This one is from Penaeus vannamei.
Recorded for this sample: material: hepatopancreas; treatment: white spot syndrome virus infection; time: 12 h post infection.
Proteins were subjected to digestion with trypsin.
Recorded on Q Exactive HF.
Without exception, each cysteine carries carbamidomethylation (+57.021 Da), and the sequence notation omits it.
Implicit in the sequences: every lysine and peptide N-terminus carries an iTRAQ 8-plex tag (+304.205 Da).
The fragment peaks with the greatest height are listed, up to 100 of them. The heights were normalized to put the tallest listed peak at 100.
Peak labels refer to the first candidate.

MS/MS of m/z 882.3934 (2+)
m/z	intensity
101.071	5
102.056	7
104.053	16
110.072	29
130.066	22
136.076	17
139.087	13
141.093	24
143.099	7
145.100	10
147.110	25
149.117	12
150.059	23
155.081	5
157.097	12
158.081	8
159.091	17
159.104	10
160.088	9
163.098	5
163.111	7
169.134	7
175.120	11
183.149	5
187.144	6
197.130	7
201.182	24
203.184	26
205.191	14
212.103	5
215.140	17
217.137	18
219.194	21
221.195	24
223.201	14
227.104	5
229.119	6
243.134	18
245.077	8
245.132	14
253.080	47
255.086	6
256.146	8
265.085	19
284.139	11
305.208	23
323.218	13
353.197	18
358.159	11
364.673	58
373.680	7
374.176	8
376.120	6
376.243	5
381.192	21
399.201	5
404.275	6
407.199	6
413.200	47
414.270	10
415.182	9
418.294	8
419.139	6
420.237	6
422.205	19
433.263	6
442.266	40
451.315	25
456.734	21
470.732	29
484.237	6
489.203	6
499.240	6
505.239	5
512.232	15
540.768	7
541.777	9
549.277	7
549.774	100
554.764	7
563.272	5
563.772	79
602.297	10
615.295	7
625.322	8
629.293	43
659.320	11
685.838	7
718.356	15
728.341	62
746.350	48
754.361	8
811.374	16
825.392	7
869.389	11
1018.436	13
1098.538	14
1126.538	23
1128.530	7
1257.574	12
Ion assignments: 102.056 is immonium E, 104.053 is immonium M, 110.072 is immonium H, 150.059 is y_1, 159.091 is immonium W, 265.085 is y_2, 358.159 is internal-LED, 376.120 is y_3-H2O, 381.192 is internal-PPW, 414.270 is a_1, 415.182 is internal-PWM, 442.266 is b_1, 470.732 is b_6++, 489.203 is y_4-H2O, 512.232 is internal-PPWM, 554.764 is b_7-H2O++, 563.772 is b_7++, 602.297 is b_2, 629.293 is b_8++, 659.320 is b_3, 685.838 is b_9++, 718.356 is a_4, 728.341 is b_4-H2O, 746.350 is b_4, 754.361 is internal-PPWMLE, 825.392 is b_5-H2O, 1018.436 is y_8, 1098.538 is a_7, 1126.538 is b_7, 1257.574 is b_8
Sequences that fit:
  HCGSPPWMLEDM (confident, 99%)
Precursor error: -3.5 ppm
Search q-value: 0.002
Protein: Putative sphingomyelin phosphodiesterase isoform X2 (C7M84_017134, A0A423SLB5)
Protein's organism: Penaeus vannamei
Cleavage: one end was not made by the enzyme
Order taken from the database: none